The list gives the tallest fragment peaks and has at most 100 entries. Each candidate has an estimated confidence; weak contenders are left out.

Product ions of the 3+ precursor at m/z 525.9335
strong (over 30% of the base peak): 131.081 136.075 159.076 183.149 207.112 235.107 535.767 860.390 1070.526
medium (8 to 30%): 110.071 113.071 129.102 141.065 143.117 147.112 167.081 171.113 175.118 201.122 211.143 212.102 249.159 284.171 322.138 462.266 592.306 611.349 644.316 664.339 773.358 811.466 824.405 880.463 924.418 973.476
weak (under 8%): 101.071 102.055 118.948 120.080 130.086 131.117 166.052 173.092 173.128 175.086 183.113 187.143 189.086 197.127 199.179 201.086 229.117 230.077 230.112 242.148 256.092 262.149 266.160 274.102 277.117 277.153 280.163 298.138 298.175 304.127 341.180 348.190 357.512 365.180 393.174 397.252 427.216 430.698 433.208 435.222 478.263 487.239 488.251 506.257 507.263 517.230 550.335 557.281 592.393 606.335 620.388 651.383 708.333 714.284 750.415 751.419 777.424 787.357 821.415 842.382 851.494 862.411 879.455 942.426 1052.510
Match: ASAYLPLSESC[Carbamidomethyl]IHK
Posterior probability: 99%
Calculated mass: 1574.7763 Da
Precursor error: +1.5 ppm
Intensity explained: 72%
Order not fixed by the main ion series: A1-S2
Fragment assignments:
* 102.055 = Imm-E
* 110.071 = Imm-H
* 129.102 = y1-H2O
* 130.086 = y1-NH3
* 131.081 = a2
* 136.075 = Imm-Y
* 141.065 = b2-H2O
* 147.112 = y1
* 159.076 = b2
* 173.128 = internal LS-CO
* 183.113 = internal LS-H2O
* 183.149 = internal LP-CO
* 201.122 = internal LS
* 207.112 = internal AY-CO
* 211.143 = internal LP
* 212.102 = b3-H2O
* 230.112 = b3
* 235.107 = internal AY
* 249.159 = internal YL-CO
* 266.160 = y2-H2O
* 277.153 = internal YL
* 280.163 = internal PLS-H2O
* 284.171 = y2
* 298.175 = internal PLS
* 304.127 = internal SAY-H2O
* 322.138 = internal SAY
* 348.190 = internal AYL
* 365.180 = a4
* 393.174 = b4
* 397.252 = y3
* 427.216 = internal PLSE
* 430.698 = y7^2
* 435.222 = internal SAYL
* 478.263 = a5
* 487.239 = y8^2
* 488.251 = b5-H2O
* 506.257 = b5
* 535.767 = y9^2
* 557.281 = y4
* 592.306 = y10^2
* 644.316 = y5
* 773.358 = y6
* 842.382 = y7-H2O
* 860.390 = y7
* 973.476 = y8
* 1052.510 = y9-H2O
* 1070.526 = y9

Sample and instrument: Biological source: Marchantia polymorpha. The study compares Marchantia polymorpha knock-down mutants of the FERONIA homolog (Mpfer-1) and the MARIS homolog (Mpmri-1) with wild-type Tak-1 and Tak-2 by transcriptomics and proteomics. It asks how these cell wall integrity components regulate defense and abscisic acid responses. The protein sample was treated with trypsin for digestion. Data were collected with HCD fragmentation on Q Exactive Plus.